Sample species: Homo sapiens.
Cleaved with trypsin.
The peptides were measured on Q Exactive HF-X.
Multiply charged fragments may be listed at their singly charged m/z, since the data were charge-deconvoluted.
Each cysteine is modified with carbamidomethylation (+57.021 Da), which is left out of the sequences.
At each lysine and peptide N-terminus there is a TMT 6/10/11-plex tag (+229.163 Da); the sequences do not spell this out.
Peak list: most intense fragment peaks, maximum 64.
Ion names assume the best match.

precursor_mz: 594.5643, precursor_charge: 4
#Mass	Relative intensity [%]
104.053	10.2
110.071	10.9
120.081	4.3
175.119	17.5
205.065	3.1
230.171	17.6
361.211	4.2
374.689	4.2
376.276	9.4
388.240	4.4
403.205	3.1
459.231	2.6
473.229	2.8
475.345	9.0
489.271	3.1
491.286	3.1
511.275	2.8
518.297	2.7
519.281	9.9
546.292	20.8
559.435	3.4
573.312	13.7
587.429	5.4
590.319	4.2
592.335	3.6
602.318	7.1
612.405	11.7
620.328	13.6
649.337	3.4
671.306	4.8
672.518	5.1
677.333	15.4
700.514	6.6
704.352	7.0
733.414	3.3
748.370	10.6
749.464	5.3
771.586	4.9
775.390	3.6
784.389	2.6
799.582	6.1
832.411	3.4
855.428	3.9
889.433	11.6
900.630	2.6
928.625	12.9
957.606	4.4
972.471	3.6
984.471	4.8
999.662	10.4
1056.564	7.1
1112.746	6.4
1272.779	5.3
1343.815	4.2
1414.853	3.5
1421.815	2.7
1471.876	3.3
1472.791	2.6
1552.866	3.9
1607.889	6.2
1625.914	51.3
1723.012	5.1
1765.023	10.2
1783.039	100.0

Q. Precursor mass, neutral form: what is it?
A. 2374.228 Da; that is (m/z − 1.00728) times 4.

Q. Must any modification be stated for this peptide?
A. No modifications to list.

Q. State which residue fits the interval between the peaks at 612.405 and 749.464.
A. A gap of 137.059 fits histidine (H), residue mass 137.059.

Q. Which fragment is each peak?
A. 376.276 -> y1 +K, 475.345 -> y2 +V, 612.405 -> y3 +H, 749.464 -> y4 +H, 1056.564 -> y6 +CF, 388.240 -> b2 +TG, 519.281 -> b3 +M, 620.328 -> b4 +T, 733.414 -> b5 +L, 602.318 -> b4-H2O, 491.286 -> a3, 592.335 -> a4, 104.053 -> Imm-M, 110.071 -> Imm-H, 120.081 -> Imm-F, 230.171 -> intact tag

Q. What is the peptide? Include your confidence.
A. TGMTLSGNNTICFHHVK
Confidence: 0.99

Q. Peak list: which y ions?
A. y1, y2, y3, y4 and y6.

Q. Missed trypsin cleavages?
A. No missed cleavages.

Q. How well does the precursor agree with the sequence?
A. Error -0.4 ppm vs. calculated m/z 594.5646.